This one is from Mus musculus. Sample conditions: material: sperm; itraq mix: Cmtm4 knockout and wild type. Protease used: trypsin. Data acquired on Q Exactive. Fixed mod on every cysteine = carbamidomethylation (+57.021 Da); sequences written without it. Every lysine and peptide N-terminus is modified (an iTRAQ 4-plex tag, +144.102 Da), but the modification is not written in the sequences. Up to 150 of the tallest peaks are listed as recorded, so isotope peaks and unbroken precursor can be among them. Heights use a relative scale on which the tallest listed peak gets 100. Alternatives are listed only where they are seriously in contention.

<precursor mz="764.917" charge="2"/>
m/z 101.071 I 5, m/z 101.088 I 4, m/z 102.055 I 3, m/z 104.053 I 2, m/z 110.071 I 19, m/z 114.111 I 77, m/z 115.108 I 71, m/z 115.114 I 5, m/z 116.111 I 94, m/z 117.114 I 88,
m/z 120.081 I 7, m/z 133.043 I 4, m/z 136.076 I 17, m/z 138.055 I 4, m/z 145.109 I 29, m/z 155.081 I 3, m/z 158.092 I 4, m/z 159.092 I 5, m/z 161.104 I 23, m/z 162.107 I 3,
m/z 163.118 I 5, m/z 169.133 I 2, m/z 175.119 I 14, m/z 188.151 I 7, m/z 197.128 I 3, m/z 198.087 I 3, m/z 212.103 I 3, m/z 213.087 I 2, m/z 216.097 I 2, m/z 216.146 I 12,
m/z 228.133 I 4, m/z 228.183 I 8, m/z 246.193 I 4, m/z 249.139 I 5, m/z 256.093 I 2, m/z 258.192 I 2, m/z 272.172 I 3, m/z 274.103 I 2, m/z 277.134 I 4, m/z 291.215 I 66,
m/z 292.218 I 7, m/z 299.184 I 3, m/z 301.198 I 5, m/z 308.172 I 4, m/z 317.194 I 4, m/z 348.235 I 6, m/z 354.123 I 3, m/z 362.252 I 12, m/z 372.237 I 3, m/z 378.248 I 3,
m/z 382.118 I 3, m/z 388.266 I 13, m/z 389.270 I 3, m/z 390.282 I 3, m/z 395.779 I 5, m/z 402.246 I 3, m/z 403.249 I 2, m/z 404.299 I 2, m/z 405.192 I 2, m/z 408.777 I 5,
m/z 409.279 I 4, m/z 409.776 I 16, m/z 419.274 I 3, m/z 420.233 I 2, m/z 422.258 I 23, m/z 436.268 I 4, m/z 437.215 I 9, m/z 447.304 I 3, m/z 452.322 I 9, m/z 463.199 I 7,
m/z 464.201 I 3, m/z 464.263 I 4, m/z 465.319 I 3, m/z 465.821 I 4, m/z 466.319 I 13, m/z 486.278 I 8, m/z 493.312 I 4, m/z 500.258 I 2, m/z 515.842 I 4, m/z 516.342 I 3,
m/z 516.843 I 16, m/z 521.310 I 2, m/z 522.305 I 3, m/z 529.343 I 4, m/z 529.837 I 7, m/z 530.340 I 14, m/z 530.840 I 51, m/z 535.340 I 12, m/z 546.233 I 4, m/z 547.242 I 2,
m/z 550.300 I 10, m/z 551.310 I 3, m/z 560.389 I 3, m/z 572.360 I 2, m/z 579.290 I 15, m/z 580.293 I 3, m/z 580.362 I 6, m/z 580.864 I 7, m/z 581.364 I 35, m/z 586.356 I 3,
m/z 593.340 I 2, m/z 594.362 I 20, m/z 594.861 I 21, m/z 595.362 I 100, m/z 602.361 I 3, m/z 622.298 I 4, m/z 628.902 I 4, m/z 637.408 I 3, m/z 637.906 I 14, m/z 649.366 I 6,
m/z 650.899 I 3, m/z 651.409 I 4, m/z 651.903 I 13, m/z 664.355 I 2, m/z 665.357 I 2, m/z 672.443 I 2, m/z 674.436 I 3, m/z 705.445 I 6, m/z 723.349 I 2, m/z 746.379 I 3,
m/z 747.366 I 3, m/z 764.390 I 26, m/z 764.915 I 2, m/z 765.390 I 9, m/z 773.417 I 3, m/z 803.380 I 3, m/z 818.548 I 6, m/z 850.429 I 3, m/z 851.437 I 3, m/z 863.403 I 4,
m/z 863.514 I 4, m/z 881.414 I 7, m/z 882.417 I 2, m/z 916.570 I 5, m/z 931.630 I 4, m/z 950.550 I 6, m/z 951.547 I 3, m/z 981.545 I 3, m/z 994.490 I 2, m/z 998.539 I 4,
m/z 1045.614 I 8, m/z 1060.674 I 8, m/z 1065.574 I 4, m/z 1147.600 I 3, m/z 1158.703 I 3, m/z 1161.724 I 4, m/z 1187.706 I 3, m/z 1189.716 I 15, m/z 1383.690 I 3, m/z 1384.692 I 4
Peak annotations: 291.215 -> y1 +K, 422.258 -> y2 +M, 535.340 -> y3 +L, 705.445 -> y5 +GL, 863.514 -> y7 +GT, 950.550 -> y8 +S, 1065.574 -> y9 +D, 216.146 -> b1 +A, 317.194 -> b2 +T, 464.263 -> b3 +F, 579.290 -> b4 +D, 723.349 -> b6 +SG, 881.414 -> b8 +TG, 994.490 -> b9 +L, 299.184 -> b2-H2O, 863.403 -> b8-H2O, 188.151 -> a1, 436.268 -> a3, 764.915 -> parent^2+, 104.053 -> immonium M, 120.081 -> immonium F, 145.109 -> tag ion, 114.111 -> reporter, 115.108 -> reporter, 115.114 -> reporter, 116.111 -> reporter, 117.114 -> reporter, 292.218 -> y1 M+1, 580.293 -> b4 M+1, 882.417 -> b8 M+1, 951.547 -> y8 M+1
Proposed sequence: ATFDSGTGLLMK (secure)
PTMs: only the fixed ones
Molecular formula: C62[13C]6H113N15[15N]2O20S
Monoisotopic mass: 1527.8211 Da
Matched intensity: 41%
Bond coverage: 11 of 11
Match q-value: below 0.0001
Protein: Lysosomal alpha-mannosidase (Man2b1, O09159)
Protein positions: 615-626
Measured neutral mass: 1527.819 Da